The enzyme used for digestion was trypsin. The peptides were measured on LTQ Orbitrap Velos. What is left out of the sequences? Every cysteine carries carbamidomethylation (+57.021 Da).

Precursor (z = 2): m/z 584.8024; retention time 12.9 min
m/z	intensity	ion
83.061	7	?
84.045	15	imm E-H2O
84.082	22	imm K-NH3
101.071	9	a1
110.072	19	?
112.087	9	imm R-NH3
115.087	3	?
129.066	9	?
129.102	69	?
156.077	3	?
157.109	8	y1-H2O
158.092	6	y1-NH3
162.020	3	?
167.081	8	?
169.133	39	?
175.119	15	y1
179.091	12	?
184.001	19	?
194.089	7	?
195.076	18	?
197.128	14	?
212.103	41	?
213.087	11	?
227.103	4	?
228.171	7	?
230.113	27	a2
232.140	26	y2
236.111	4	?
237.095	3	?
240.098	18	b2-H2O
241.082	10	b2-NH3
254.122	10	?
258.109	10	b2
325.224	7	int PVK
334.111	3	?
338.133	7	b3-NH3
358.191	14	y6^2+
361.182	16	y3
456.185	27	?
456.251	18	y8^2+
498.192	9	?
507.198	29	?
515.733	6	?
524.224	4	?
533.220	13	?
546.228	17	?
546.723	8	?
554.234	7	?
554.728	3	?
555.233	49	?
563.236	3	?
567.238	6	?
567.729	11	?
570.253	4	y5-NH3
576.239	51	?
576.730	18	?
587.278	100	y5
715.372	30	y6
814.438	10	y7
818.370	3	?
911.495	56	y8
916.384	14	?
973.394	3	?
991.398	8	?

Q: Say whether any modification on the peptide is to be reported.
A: No modifications to list.

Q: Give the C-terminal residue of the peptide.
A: That is arginine (R).

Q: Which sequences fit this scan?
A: {"QEPVKPEEGR": "firm"}

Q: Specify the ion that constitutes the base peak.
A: mz=587.278; ion=y5; description=the last 5 residues (PEEGR), charge 1+

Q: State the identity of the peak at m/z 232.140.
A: m/z 232.140 is identified as y2, representing the last 2 residues (GR), charge 1+.